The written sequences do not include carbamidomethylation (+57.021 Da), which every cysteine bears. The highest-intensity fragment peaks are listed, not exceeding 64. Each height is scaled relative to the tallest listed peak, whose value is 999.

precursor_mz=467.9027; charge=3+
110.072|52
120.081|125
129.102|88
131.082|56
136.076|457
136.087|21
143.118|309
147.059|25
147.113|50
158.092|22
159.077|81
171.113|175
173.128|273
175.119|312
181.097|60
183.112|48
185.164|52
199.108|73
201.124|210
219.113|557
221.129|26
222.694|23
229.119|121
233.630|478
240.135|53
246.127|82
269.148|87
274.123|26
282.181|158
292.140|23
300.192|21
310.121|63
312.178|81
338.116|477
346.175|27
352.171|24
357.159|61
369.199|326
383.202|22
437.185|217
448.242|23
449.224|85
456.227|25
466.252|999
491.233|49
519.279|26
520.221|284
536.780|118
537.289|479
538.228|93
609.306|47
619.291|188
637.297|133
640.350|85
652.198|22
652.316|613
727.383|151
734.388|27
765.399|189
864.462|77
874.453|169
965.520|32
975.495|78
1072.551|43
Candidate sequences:
#1 (+43.01)-YMVTVIDAPGHR	90%
PTMs: carbamylation on the N-terminus | Chemical formula: C61H96N18O18S | Mass error: -0.6 ppm | Cleavages seen: 10 of 11 | Measured neutral mass: 1400.686 Da | Residues the ladder does not order: Y1-M2
Peak assignments:
- 110.072: Imm-H
- 136.076: Imm-Y
- 158.092: y1-NH3
- 173.128: VT-CO internal
- 175.119: y1
- 183.112: VT-H2O internal
- 201.124: VT internal
- 229.119: ID internal
- 233.630: y4^2+
- 269.148: y5^2+
- 282.181: VTV-H2O internal
- 292.140: PGH internal
- 300.192: VTV internal
- 310.121: a2
- 312.178: y2
- 338.116: b2
- 352.171: y3-NH3
- 369.199: y3
- 383.202: y7^2+
- 437.185: b3
- 448.242: y4-H2O
- 449.224: y4-NH3
- 466.252: y4
- 520.221: b4-H2O
- 537.289: y5
- 538.228: b4
- 609.306: a5
- 619.291: b5-H2O
- 637.297: b5
- 652.316: y6
- 765.399: y7
- 864.462: y8
- 965.520: y9

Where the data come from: Organism(s): Verticillium dahliae JR2. The sample: strain: JR2; material: mycelium; medium: simulated xylem medium; time: 2 days; extract: GFP pull-down eluate. enzyme=trypsin. Note that the instrument was Q Exactive HF. Processing: isotope clusters collapsed and converted to charge 1; other peaks left as measured.